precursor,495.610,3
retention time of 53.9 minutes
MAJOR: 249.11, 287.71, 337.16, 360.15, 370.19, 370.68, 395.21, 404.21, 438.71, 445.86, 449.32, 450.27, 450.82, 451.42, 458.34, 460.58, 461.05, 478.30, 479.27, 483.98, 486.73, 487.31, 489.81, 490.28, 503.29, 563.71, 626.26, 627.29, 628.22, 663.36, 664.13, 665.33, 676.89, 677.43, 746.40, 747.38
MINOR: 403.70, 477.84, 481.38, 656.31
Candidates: {"[+304.2071]-VVQDLEHQGR": 0.99}
Modified residues: a TMTpro tag on the N-terminus
Matched intensity: 37%
Cleavages seen: 8 of 9
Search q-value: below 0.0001
From protein: Transcriptional regulator, MarR family (KY5_7058c, A0A291QKN8)
Organism: Streptomyces formicae
Observed mass: 1483.808 Da
Residues the ladder does not order: Q3-D4
Identified fragments:
249.11	y4^2
360.15	y3
370.19	y6^2
404.21	b1
479.27	y4-H2O
489.81	prec-H2O^3
503.29	b2
626.26	y5
627.29	b8^2
656.31	b9^2
746.40	b4
747.38	b4 isotope

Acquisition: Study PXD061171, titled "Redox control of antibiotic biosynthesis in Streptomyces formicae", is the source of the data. Taxonomy: Streptomyces formicae. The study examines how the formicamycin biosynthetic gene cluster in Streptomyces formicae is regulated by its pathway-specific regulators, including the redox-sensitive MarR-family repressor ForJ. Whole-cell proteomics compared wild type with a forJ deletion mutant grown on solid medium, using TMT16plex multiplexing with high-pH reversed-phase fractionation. Sample conditions: material: whole-cell biomass; medium: SFM agar; time: 5 days growth. Enzyme: trypsin. The mass spectrometer used was Orbitrap Eclipse, with CID as the fragmentation method. Fragment m/z values are accurate only to about 0.5.